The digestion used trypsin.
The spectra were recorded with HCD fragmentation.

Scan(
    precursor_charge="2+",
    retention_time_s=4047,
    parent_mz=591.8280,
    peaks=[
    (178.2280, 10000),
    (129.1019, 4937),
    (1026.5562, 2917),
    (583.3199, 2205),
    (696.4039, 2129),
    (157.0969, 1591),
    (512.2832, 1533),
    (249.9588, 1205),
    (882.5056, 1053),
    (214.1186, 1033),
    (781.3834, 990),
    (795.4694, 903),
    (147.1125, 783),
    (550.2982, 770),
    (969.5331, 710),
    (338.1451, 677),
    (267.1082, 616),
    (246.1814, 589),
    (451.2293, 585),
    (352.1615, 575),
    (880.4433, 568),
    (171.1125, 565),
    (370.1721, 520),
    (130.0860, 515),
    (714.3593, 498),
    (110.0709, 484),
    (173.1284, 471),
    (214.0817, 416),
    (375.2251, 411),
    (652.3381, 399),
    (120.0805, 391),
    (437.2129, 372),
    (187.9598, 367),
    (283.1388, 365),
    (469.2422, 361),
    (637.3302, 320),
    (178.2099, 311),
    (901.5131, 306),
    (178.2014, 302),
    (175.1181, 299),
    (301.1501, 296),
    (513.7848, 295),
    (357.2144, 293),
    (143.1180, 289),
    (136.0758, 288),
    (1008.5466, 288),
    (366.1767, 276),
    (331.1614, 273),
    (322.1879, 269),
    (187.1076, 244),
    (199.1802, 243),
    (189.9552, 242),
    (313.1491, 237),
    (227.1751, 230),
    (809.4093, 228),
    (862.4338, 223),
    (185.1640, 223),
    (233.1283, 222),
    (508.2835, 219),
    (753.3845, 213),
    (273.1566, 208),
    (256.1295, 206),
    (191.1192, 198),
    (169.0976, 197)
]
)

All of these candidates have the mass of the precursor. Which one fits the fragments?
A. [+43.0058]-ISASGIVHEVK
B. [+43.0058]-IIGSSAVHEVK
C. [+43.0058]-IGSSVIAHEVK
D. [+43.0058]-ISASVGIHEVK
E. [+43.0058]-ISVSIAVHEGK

Selected: C, [+43.0058]-IGSSVIAHEVK. Matched b and y ions stand at 8 for A, 8 for B, 15 for C, 8 for D and 4 for E.

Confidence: 0.85
Explained peaks:
* 147.1125 = y1
* 246.1814 = y2
* 375.2251 = y3
* 512.2832 = y4
* 583.3199 = y5
* 696.4039 = y6
* 795.4694 = y7
* 882.5056 = y8
* 969.5331 = y9
* 1026.5562 = y10
* 513.7848 = y10 2+
* 157.0969 = b1
* 214.1186 = b2
* 301.1501 = b3
* 469.2422 = b9 2+
* 130.0860 = y1-NH3
* 357.2144 = y3-H2O
* 1008.5466 = y10-H2O
* 283.1388 = b3-H2O
* 370.1721 = b4-H2O
* 129.1019 = a1
* 273.1566 = a3
* 169.0976 = SV-H2O internal
* 187.1076 = SV internal
* 267.1082 = HE internal
* 322.1879 = IAH internal
* 331.1614 = GSSV internal
* 338.1451 = AHE internal
* 366.1767 = HEV internal
* 437.2129 = AHEV internal
* 451.2293 = IAHE internal
* 110.0709 = H immonium